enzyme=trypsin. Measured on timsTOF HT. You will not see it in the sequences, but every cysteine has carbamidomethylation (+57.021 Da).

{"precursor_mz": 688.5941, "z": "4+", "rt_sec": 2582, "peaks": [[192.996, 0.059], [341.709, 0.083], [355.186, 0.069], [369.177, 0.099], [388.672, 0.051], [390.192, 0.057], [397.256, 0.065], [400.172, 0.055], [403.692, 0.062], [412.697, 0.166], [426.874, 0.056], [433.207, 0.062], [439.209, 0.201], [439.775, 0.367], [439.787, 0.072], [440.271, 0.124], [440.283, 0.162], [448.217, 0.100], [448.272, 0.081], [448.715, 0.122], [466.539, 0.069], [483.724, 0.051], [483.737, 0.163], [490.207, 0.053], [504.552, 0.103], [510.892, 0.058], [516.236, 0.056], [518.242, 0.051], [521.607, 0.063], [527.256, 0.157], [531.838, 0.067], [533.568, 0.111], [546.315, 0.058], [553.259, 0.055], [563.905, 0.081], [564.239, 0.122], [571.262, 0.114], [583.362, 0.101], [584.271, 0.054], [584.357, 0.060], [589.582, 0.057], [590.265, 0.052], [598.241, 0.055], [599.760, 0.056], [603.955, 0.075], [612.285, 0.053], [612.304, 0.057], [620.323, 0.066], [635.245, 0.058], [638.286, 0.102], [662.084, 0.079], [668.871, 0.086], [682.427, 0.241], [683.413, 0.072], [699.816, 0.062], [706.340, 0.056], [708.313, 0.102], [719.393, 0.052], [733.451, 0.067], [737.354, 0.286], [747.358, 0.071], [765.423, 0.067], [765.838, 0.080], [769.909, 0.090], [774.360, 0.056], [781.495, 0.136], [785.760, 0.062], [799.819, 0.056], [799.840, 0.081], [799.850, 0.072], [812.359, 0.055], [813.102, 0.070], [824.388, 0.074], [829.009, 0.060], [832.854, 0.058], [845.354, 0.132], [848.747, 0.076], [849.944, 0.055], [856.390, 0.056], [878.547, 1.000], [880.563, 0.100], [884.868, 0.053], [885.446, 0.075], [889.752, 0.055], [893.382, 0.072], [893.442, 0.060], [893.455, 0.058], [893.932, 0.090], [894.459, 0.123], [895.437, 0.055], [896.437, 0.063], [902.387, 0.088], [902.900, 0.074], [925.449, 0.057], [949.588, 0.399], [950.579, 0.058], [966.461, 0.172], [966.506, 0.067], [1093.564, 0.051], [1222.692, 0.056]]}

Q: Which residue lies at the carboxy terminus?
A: Residue: lysine (K).

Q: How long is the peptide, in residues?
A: A total of 26 residues.

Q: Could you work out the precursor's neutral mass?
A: It comes to 2750.347 Da, via (m/z − 1.00728) × 4.

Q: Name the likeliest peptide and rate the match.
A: KGEHDAVSAASCTTNCLAPVVSVLHK, 99%

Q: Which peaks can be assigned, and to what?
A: b7++ = 369.18 | y3 = 397.26 | b8-H2O++ = 403.69 | b8++ = 412.70 | b9-H2O++ = 439.21 | y8++ = 439.78 | b9++ = 448.22 | b10++ = 483.74 | b11-H2O++ = 518.24 | b11++ = 527.26 | y10++ = 531.84 | b16+++ = 563.91 | b16+++ isotope = 564.24 | y5 = 583.36 | b6 = 638.29 | y12++ = 668.87 | y6 = 682.43 | b14++ = 708.31 | y13++ = 719.39 | b7 = 737.35 | y14++ = 769.91 | y7 = 781.50 | b8 = 824.39 | b16++ = 845.35 | y15++ = 849.94 | y8 = 878.55 | b17-NH3++ = 893.38 | y16++ = 893.46 | b9 = 895.44 | y9 = 949.59 | b10 = 966.46 | y11 = 1222.69

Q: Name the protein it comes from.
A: glyceraldehyde-3-phosphate dehydrogenase (NAD(P)(+)) (phosphorylating) (NEF87_004364, A0ABY6HZS9), residues 143 to 168.

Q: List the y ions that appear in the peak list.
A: y3, y5, y6, y7, y8, y9, y10, y11, y12, y13, y14, y15 and y16.